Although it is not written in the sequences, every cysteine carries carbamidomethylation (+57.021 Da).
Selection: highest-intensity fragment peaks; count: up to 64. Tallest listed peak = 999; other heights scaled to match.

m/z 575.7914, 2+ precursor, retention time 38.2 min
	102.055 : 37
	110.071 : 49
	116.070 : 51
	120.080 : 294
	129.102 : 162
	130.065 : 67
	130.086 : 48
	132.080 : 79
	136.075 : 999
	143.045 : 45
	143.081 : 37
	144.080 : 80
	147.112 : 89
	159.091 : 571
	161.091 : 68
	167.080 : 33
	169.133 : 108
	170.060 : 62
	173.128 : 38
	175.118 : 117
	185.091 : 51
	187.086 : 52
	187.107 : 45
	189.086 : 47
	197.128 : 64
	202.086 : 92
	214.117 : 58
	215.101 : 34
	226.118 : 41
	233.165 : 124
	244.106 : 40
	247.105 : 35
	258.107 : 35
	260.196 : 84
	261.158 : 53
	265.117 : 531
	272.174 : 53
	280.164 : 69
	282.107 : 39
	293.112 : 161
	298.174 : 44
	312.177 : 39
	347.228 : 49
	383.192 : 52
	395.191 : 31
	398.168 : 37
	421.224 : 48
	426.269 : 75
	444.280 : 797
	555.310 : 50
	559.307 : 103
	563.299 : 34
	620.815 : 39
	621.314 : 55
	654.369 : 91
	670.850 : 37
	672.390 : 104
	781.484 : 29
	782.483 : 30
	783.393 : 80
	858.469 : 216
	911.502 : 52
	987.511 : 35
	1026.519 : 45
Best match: YEWLDPSIK
Conf.: 0.99
Competing matches: none close
Molecular formula: C55H79N11O16; Calculated monoisotopic mass: 1149.5706 Da; Precursor mass error: -2.1 ppm; Explained intensity: 62%; Cleavages seen: 8 of 8; Source protein: Cell division cycle 5-like protein (CDC5L, Q99459); Observed mass: 1149.568 Da
Ions assigned: immonium Y (136.075), y_4 (444.280), immonium W (159.091), a_2 (265.117), y_7 (858.469), y_1-H2O (129.102), b_2 (293.112), y_6 (672.390), y_5 (559.307), y_1 (147.112), y_2 (260.196), y_4-H2O (426.269), int(PSI-H2O) (280.164), int(PS) (185.091), y_3 (347.228), y_1-NH3 (130.086), y_7-NH3²⁺ (421.224), int(PSI) (298.174), immonium E (102.055), y_8 (987.511), int(PS-H2O) (167.080)

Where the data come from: Derived from Homo sapiens. Sample conditions: run type: fraction series; strain: MHCC97H; material: cells; health: hepatocellular carcinoma; method: Q Exactive, data-dependent LC-MS/MS. Which fragmentation method? HCD.